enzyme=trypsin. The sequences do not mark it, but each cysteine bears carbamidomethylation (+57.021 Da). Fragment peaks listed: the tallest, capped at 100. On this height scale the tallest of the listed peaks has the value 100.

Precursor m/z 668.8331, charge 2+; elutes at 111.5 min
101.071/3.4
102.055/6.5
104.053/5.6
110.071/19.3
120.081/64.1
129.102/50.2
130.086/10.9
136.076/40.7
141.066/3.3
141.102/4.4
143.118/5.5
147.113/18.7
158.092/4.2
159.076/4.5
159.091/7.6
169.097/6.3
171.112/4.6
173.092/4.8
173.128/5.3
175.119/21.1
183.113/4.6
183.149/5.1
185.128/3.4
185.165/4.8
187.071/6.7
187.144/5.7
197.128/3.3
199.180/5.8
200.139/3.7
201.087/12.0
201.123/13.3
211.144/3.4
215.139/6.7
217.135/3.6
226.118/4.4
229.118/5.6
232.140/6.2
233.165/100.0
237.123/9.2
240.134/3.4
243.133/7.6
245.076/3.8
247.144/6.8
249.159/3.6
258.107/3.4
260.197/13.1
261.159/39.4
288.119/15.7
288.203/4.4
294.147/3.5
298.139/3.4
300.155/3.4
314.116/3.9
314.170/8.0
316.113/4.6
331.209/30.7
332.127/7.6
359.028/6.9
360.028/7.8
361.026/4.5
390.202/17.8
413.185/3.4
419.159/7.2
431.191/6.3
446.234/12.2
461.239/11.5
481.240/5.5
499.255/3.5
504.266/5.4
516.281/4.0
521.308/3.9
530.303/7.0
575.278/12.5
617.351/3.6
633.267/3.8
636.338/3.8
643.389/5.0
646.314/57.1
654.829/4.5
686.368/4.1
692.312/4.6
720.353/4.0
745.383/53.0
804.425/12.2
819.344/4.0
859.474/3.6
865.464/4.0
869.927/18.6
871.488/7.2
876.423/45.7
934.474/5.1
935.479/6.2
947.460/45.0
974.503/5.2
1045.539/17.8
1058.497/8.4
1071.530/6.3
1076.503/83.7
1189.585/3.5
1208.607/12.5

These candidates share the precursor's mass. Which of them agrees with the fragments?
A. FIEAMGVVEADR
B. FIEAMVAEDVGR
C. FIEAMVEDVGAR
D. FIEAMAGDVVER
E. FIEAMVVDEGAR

Which one? B, FIEAMVAEDVGR.

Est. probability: 99%
Matched peaks: a2 = 233.17 | y10 = 1076.50 | imm(F) = 120.08 | y6 = 646.31 | y7 = 745.38 | y8 = 876.42 | y9 = 947.46 | b2 = 261.16 | y3 = 331.21 | y1 = 175.12 | b3 = 390.20 | y5 = 575.28 | y4 = 446.23 | int. EA = 201.09 | b4 = 461.24 | y10-H2O = 1058.50 | int. IEA = 314.17 | int. IE = 243.13 | int. EAM = 332.13 | int. IE-CO = 215.14 | imm(E) = 102.06 | y2 = 232.14 | imm(M) = 104.05 | int. VA-CO = 143.12 | int. EA-CO = 173.09 | int. AED = 316.11 | int. VA = 171.11 | y1-NH3 = 158.09 | int. EAM-H2O = 314.12 | int. ED = 245.08 | y11 = 1189.59 | int. VAE = 300.16